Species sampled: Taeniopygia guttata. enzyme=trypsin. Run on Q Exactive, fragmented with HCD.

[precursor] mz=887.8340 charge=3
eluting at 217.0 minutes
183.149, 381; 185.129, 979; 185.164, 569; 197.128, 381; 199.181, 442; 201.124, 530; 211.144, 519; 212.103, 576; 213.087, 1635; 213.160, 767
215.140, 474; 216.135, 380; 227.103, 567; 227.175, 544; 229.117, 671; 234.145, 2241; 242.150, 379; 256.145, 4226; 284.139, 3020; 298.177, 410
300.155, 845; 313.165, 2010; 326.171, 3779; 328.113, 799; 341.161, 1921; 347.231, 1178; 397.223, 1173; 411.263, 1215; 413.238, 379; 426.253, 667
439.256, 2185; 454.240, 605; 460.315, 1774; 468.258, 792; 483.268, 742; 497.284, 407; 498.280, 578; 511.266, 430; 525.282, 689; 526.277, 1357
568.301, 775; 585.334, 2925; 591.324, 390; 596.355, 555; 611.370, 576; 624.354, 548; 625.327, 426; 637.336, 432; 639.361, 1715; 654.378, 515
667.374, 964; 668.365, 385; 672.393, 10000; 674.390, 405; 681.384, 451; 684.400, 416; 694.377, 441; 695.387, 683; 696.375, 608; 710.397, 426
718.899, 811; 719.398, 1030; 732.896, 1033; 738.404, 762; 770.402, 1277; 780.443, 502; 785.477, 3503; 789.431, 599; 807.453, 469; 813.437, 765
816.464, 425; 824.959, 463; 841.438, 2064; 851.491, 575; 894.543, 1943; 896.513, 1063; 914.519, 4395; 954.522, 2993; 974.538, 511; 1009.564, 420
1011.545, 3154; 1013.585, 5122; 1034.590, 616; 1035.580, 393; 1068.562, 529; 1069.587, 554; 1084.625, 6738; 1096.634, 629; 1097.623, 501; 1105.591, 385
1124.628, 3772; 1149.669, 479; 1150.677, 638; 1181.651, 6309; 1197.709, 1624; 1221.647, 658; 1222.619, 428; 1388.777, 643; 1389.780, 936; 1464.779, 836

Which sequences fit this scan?
FGLAHLMALGLGPWLAVEIPDLISK
Match probability: 99%
Close rivals: -

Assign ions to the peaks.
ion	m/z
int. IP-CO	183.15
int. LA	185.13
int. LI-CO	199.18
int. IS	201.12
int. IP	211.14
int. PD	213.09
y2-H2O	216.14
int. LI	227.18
int. VE	229.12
y2	234.15
int. GLA	242.15
int. PW-CO	256.15
int. PW	284.14
int. AVE	300.16
int. IPD	326.17
int. GPW	341.16
y3	347.23
int. PWL	397.22
int. LAVE	413.24
int. VEIP	439.26
y4	460.32
int. PWLA	468.26
a5	498.28
b5	526.28
b12^2+	591.32
a6	611.37
b6	639.36
y6-H2O	654.38
y6	672.39
int. PWLAVE	696.38
b14^2+	732.90
b7	770.40
y7	785.48
b15^2+	789.43
b16^2+	824.96
b8	841.44
y8-H2O	896.51
y8	914.52
b9	954.52
b10	1011.55
y9	1013.59
y10	1084.63
a11	1096.63
b11	1124.63
b12	1181.65
y11	1197.71
b14	1464.78

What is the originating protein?
Ubiquitin-fold modifier-conjugating enzyme 1 (UFC1, A0A674HLC9), residues 132 to 156.

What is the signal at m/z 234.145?
m/z 234.145 corresponds to y2, i.e. the last 2 residues (SK), charge 1+.

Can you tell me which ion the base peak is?
The ion observed at m/z 672.393 is y6. It represents the last 6 residues (PDLISK), charge 1+.